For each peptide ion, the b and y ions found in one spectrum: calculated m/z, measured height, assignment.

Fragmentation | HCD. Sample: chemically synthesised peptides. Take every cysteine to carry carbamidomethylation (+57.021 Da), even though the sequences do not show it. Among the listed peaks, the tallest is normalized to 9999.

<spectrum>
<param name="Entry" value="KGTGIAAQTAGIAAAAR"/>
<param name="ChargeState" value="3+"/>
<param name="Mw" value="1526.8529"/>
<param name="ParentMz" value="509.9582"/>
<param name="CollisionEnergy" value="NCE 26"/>
<mz>175.119 230.137 246.156 264.661 286.679 287.171 300.179 317.193 350.709 364.208 388.230 401.233 414.732 450.251 457.277 459.267 465.262 478.762 528.314 535.304 570.822 572.352 599.351 606.341 629.373 700.410 727.410 801.458 828.457 899.495 929.516 956.516 1069.600</mz>
<intensity>414 268 430 123 643 76 490 1273 160 708 4177 161 1627 322 680 9594 137 1208 1493 321 232 1632 1628 89 9999 2365 2146 1494 1474 806 75 3925 245</intensity>
<label>"y1" "y5²⁺" "y2" "b6²⁺" "y6²⁺" "b3" "b7²⁺" "y3" "y8²⁺" "b8²⁺" "y4" "y9²⁺" "b9²⁺" "b10²⁺" "b5" "y5" "y10²⁺" "b11²⁺" "b6" "b12²⁺" "b13²⁺" "y6" "b7" "b14²⁺" "y7" "y8" "b8" "y9" "b9" "b10" "y10" "b11" "b12"</label>
</spectrum>

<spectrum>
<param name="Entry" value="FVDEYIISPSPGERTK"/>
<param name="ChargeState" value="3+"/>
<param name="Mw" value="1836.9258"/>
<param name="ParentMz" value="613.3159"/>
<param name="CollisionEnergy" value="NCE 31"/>
<mz>147.113 247.144 344.193 362.171 387.709 404.262 436.235 479.751 491.214 536.293 590.326 592.835 654.277 674.367 687.378 738.888 767.361 774.410 796.402 845.936 846.417 871.463 958.495 1071.579 1184.663</mz>
<intensity>1133 3342 2364 1417 629 186 3730 3425 958 1748 539 1915 1161 2207 6244 1285 1344 2038 7655 1557 1297 9999 9628 4589 652</intensity>
<label>"y1" "b2" "y6²⁺" "b3" "y7²⁺" "y3" "y8²⁺" "y9²⁺" "b4" "y10²⁺" "y5" "y11²⁺" "b5" "y12²⁺" "y6" "y13²⁺" "b6" "y7" "y14²⁺" "y15²⁺" "b15²⁺" "y8" "y9" "y10" "y11"</label>
</spectrum>

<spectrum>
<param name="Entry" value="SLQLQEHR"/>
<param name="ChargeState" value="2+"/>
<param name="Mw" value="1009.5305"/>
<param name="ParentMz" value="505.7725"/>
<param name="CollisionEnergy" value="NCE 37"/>
<mz>175.119 201.123 285.143 312.178 329.182 341.685 405.714 441.220 442.266 462.257 569.279 682.363 699.367 810.422 923.506</mz>
<intensity>5541 3816 232 7612 2376 322 298 3044 152 236 7031 9999 34 7084 105</intensity>
<label>"y1" "b2" "y4²⁺" "y2" "b3" "y5²⁺" "y6²⁺" "y3" "b4" "y7²⁺" "y4" "y5" "b6" "y6" "y7"</label>
</spectrum>